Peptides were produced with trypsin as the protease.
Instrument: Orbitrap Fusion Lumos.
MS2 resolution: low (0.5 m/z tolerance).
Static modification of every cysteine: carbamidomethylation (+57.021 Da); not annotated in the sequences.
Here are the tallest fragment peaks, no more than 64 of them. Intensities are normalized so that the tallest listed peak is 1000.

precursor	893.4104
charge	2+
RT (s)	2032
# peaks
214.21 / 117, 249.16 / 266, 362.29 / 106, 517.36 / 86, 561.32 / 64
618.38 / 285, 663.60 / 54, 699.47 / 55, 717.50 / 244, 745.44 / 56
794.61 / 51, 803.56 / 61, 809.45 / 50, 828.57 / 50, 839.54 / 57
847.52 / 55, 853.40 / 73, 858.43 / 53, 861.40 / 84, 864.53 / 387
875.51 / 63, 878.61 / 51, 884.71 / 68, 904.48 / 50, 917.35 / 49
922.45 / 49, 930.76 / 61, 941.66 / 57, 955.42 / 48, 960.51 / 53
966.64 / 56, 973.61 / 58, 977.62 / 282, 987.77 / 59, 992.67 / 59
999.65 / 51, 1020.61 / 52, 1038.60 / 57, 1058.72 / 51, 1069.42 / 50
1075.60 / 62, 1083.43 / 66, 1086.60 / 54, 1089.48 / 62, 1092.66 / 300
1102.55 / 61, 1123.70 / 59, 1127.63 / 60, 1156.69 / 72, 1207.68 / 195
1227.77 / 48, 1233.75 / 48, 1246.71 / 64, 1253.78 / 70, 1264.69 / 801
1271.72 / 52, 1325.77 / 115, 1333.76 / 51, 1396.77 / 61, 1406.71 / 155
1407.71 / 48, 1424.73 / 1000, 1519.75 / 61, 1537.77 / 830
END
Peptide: TM[+15.9949]ICGDDLFVTNVER
Match confidence: almost certain, 99%
Molecular formula: C74H120N20O27S2; Calculated monoisotopic mass: 1784.8073 Da; Intensity explained: 70%; Neutral mass: 1784.806 Da; Order not fixed by the main ion series: T1-M2, N12-R15
Assigned peaks: b2 = 249.16, b3 = 362.29, y4 = 517.36, b5-H2O = 561.32, y5 = 618.38, y6-H2O = 699.47, y6 = 717.50, b7 = 809.45, y7-NH3 = 847.52, y7 = 864.53, b8-H2O = 904.48, b8 = 922.45, y8-NH3 = 960.51, y8 = 977.62, b9 = 1069.42, y9-NH3 = 1075.60, y9 = 1092.66, y10 = 1207.68, y11-H2O = 1246.71, y11 = 1264.69, y12-H2O = 1406.71, y12 = 1424.73, y13-H2O = 1519.75, y13 = 1537.77